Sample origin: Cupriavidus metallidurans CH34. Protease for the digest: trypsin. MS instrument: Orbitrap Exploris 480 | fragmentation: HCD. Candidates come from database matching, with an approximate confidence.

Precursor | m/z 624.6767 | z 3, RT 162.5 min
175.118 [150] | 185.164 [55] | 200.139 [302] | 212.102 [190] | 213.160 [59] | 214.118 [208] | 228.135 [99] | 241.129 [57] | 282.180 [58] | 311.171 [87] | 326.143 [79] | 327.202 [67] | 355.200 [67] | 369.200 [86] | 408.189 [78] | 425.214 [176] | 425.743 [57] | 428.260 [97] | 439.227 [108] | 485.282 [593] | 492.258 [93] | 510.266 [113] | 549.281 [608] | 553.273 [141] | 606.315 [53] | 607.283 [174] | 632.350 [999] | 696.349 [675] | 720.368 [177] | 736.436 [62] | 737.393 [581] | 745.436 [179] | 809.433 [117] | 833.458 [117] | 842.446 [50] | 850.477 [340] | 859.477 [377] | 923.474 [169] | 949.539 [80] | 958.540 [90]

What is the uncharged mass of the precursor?
1871.008 Da, from (m/z − 1.00728) × 3.

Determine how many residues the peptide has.
Peptide length = 17 residues.

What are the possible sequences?
NPNVQAILVNIFGGIM(ox)R
Reliability: very high

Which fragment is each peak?
632.350 y6-CH4SO
696.349 y6
549.281 y5
485.282 y5-CH4SO
737.393 b7
859.477 y8-CH4SO
850.477 b8
200.139 int VQ-CO
214.118 int NV
212.102 b2
745.436 y7-CH4SO
720.368 b7-NH3
425.214 b4
607.283 b6-NH3
923.474 y8
175.118 y1
553.273 b5
809.433 y7
510.266 int PNVQA
439.227 int PNVQ
228.135 int VQ
428.260 y4-CH4SO
492.258 y4
958.540 y9-CH4SO
311.171 int PNV
949.539 b9
326.143 b3
408.189 b4-NH3
327.202 int LVN
213.160 int LV
185.164 int LV-CO

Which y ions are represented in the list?
y1, y4, y5, y6, y7 and y8.